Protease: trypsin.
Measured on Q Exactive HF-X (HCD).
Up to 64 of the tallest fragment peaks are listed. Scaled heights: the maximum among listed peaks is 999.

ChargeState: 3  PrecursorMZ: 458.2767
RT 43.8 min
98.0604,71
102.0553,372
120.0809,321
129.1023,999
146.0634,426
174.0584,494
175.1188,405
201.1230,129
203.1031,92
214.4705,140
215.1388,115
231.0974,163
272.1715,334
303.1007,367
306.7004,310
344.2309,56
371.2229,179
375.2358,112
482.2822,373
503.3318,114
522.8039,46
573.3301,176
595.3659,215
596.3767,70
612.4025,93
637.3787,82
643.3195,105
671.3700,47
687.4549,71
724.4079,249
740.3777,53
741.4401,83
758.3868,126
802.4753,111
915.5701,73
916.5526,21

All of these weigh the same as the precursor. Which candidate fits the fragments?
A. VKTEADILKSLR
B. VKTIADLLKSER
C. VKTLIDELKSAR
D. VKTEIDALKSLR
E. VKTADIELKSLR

Answer D: VKTEIDALKSLR. The matched b and y ions number 7 for A, 6 for B, 4 for C, 10 for D and 6 for E.

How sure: confident
Annotation:
| m/z | ion |
|---|---|
| 102.0553 | immonium E |
| 175.1188 | y1 |
| 344.2309 | y6++ |
| 375.2358 | y3 |
| 503.3318 | y4 |
| 522.8039 | y9++ |
| 573.3301 | y10++ |
| 637.3787 | y11++ |
| 687.4549 | y6 |
| 740.3777 | b7-NH3 |
| 802.4753 | y7 |
| 915.5701 | y8 |